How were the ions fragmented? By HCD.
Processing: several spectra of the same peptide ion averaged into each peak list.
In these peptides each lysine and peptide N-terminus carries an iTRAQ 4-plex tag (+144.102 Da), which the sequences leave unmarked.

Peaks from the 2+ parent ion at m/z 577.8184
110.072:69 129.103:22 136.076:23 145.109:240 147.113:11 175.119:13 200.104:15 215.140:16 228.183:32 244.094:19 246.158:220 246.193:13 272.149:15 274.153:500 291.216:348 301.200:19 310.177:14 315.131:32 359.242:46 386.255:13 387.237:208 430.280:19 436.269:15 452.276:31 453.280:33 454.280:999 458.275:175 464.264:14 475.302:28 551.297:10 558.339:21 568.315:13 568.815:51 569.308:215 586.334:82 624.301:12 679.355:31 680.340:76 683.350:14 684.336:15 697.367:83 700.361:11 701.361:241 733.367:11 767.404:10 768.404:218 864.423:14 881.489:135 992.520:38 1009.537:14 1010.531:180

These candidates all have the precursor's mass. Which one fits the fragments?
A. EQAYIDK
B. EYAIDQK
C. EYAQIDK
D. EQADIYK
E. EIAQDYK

E, i.e. EIAQDYK. Matches (b and y ions) = 4 for A, 4 for B, 4 for C, 6 for D and 12 for E.

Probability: 0.99
Labelled peaks:
- 291.22: y1
- 454.28: y2
- 569.31: y3
- 697.37: y4
- 768.40: y5
- 881.49: y6
- 274.15: b1
- 387.24: b2
- 458.28: b3
- 586.33: b4
- 701.36: b5
- 864.42: b6
- 436.27: y2-H2O
- 551.30: y3-H2O
- 679.36: y4-H2O
- 680.34: y4-NH3
- 683.35: b5-H2O
- 684.34: b5-NH3
- 246.16: a1
- 359.24: a2
- 430.28: a3
- 558.34: a4
- 568.82: precursor-H2O++
- 200.10: int. AQ
- 244.09: int. QD
- 315.13: int. AQD
- 136.08: imm(Y)
- 145.11: intact tag